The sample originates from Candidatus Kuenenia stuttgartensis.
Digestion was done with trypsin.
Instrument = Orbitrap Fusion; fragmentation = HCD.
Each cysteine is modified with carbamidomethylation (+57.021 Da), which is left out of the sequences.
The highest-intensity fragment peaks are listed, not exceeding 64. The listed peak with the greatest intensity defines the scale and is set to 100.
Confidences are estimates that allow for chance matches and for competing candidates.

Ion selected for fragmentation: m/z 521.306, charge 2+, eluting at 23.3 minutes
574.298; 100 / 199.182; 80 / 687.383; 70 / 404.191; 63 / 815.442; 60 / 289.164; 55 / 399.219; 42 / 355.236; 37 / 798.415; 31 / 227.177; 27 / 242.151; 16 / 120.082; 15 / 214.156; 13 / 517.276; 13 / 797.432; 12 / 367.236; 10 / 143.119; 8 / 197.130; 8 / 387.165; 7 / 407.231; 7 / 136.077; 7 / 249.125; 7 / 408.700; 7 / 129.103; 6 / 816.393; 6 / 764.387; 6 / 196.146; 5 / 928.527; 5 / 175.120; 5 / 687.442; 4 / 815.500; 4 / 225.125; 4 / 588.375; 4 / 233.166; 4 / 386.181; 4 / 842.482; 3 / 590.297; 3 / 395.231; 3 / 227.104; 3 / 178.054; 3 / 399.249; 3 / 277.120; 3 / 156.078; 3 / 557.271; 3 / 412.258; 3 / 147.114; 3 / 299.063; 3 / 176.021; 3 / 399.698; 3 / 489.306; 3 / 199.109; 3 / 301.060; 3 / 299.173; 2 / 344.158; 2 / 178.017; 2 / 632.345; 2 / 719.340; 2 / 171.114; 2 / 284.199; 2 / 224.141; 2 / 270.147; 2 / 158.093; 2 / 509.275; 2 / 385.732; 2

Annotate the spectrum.
y(1) +R = 175.12; y(3) +GG = 289.16; y(4) +N(deam) = 404.19; y(5) +I = 517.28; y(6) +G = 574.30; y(7) +I = 687.38; y(8) +Q = 815.44; y(9) +I = 928.53; b(2) +LI = 227.18; b(3) +Q = 355.24; y(1)-NH3 = 158.09; y(4)-H2O = 386.18; y(4)-NH3 = 387.17; y(6)-NH3 = 557.27; y(8)-NH3 = 798.42; a(2) = 199.18; internal IG-CO = 143.12; internal IG = 171.11; internal IQ-CO = 214.16; internal IQ = 242.15; internal IGI = 284.20; internal QIG = 299.17; internal IQIG = 412.26

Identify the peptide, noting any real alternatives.
1. LIQIGIN(deam)GGR - 0.99